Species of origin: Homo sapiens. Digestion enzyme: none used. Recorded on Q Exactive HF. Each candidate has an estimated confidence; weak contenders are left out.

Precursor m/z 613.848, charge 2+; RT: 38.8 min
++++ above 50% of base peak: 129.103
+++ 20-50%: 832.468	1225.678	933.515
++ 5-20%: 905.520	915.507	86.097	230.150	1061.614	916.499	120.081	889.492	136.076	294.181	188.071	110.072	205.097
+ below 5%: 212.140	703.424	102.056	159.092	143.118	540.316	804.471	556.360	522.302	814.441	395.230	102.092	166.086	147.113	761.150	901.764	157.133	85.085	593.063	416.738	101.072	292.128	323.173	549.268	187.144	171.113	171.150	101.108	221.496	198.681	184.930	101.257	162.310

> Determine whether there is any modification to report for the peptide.
No modifications to list.

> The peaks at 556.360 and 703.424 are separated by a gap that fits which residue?
The separation is 147.064, consistent with phenylalanine (F) at residue mass 147.068.

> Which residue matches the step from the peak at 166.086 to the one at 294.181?
Between the peaks lies a gap of 128.095, matching lysine (K), for which the residue mass is 128.095.

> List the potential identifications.
KTRGIFETKF
Confidence: almost certain

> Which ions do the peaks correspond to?
832.468 (b7) | 933.515 (b8) | 905.520 (a8) | 915.507 (b8-H2O) | 86.097 (Imm-L/I) | 230.150 (b2) | 1061.614 (b9) | 120.081 (Imm-F) | 294.181 (y2) | 212.140 (b2-H2O) | 703.424 (b6) | 102.056 (Imm-E) | 143.118 (int(GI-CO)) | 804.471 (a7) | 556.360 (b5) | 522.302 (b9-H2O 2+) | 395.230 (y3) | 166.086 (y1) | 416.738 (b7 2+) | 171.113 (int(GI)) | 101.108 (a1)

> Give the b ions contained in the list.
b2, b5, b6, b7, b8 and b9.

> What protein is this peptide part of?
Hexokinase-1 (HK1, P19367), residues 777 to 786 (other genes whose proteins hold it: 1).

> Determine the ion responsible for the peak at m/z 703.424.
The peak at m/z 703.424 is the ion b6, which here means the first 6 residues (KTRGIF), charge 1+.

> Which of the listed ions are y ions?
y1, y2 and y3.